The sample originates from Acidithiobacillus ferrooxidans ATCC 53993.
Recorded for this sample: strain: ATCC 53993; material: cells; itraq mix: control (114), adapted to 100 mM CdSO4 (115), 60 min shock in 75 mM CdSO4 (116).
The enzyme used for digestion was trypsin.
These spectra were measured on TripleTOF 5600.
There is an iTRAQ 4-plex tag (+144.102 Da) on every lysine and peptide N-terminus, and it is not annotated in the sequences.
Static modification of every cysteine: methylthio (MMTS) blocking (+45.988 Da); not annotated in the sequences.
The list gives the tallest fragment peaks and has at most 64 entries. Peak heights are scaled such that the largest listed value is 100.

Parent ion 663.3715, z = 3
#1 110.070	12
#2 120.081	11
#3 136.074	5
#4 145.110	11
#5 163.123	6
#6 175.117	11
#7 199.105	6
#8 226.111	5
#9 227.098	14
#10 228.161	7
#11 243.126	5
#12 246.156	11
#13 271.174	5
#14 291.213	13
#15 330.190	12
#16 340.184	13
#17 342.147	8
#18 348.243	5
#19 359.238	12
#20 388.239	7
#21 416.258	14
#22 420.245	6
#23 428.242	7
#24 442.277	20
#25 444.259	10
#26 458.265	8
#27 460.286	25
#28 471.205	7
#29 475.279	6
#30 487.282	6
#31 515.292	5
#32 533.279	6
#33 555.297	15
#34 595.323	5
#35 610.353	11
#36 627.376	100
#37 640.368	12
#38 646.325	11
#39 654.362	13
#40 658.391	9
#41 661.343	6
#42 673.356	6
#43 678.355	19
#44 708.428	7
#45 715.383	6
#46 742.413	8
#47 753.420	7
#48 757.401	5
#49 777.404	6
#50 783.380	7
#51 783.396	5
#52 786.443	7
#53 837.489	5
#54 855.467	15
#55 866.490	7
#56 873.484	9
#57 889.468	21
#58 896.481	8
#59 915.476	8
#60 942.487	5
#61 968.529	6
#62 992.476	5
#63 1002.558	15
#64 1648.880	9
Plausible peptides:
1. TITPTQSLIFDPELIR | firm, 99%
Modified residues: only the fixed ones
Theoretical neutral mass: 1987.1112 Da
Precursor mass error: -9.3 ppm
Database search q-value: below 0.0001
Organism: Acidithiobacillus ferrooxidans
Order not shown by the fragments: P4-T5, P12-I15
Matched peaks: F immonium at 120.081 | cleaved tag at 145.110 | y1 at 175.117 | internal-TP at 199.105 | b1 at 246.156 | y2-17 at 271.174 | internal-PEL at 340.184 | b2 at 359.238 | b3-18 at 442.277 | b3 at 460.286 | y5-17 at 610.353 | y5 at 627.376 | b5-18 at 640.368 | b5 at 658.391 | y6 at 742.413 | b6 at 786.443 | b7-18 at 855.467 | b7 at 873.484 | y7 at 889.468 | b8-18 at 968.529 | y8 at 1002.558
Likely also present: ANPQVVLHSNKGDIVIELDVDKAPNTVENFLR (6+, m/z 663.70): b2 at 330.190 | b4 at 555.297 | b5 at 654.362 | y5 at 678.355 | b13 at 1648.880